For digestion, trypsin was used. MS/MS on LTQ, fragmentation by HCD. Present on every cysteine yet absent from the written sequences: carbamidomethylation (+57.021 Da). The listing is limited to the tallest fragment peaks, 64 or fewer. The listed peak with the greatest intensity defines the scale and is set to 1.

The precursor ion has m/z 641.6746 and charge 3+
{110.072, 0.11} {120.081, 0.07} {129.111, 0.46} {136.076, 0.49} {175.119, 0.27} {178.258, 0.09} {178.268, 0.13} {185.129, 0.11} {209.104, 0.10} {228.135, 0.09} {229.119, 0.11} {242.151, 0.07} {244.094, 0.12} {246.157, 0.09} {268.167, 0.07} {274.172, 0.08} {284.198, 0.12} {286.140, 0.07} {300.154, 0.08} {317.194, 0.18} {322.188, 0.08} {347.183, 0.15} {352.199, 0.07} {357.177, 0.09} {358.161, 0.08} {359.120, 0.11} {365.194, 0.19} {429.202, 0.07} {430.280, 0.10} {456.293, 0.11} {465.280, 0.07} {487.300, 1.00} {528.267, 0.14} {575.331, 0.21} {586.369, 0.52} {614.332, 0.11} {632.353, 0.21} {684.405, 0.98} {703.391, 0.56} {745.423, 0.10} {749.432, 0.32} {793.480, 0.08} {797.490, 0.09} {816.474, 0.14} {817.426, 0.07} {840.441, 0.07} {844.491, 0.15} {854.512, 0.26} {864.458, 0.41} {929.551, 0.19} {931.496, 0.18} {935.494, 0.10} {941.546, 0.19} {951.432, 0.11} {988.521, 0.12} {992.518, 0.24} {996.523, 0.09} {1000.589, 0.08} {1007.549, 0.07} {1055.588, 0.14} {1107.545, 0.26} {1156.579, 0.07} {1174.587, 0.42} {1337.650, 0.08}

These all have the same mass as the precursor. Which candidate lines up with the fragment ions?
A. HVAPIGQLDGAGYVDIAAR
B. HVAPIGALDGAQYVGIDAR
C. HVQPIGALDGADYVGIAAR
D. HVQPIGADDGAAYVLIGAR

C: HVQPIGALDGADYVGIAAR.

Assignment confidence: near certain
Ion assignments:
487.300: y5
703.391: b7
586.369: y6
136.076: immonium Y
1174.587: b12
864.458: y8
749.432: y7
175.119: y1
1107.545: y11
992.518: y10
632.353: b6
575.331: b5
365.194: b3
931.496: b9
317.194: y3
347.183: b3-H2O
816.474: b8
244.094: internal DGA
988.521: b10
110.072: immonium H
229.119: internal LD
359.120: internal DGAD
185.129: internal AL
430.280: y4
935.494: y9
246.157: y2
357.177: internal GALD
228.135: internal VQ
1337.650: b13
300.154: internal ALD
286.140: internal LDG
352.199: b7^2
242.151: internal IGA
268.167: internal PIG
1156.579: b12-H2O